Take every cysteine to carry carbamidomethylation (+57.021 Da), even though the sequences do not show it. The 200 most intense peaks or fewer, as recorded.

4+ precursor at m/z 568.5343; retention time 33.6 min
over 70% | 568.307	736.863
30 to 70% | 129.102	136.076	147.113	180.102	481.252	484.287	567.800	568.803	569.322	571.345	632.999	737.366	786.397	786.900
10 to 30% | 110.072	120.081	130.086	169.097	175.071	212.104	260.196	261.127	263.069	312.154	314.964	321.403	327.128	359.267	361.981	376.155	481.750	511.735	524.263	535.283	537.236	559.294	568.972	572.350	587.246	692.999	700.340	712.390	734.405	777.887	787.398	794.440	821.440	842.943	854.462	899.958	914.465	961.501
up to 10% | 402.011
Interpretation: IM[Oxidation]DPNIVGNEHYDVARGVQK (probable)
Mods: oxidation on M2
Formula: C97H155N29O32S
Calculated monoisotopic mass: 2270.1114 Da
Error: -1.4 ppm
Share of listed intensity explained: 41%
Cleavages seen: 7 of 19
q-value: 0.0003
Species: Mus musculus
Neutral mass: 2270.108 Da
Residues whose order the peaks leave open: I1-M2, G8-Q19
Peak identities: {"147.113": "y1", "736.863": "y13^2", "786.397": "y14^2", "842.943": "y15^2", "899.958": "y16^2", "261.127": "b2", "376.155": "b3", "587.246": "b5", "700.340": "b6", "129.102": "y1-18", "130.086": "y1-17", "777.887": "y14-17^2", "312.154": "b3-64", "327.128": "DPN internal", "110.072": "H immonium", "136.076": "Y immonium", "737.366": "y13^2 13C", "786.900": "y14^2 13C", "787.398": "y14^2 13C2"}

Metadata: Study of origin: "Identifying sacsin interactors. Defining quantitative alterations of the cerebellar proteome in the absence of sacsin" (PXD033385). The study covers Homo sapiens and Mus musculus. Experimental condition: strain: C57BL/6; material: cerebellum; genotype: Sacs knockout; extract: whole tissue lysate (8 M urea); method: Orbitrap Exploris 480. Protease: trypsin. Ion dissociation was performed by HCD.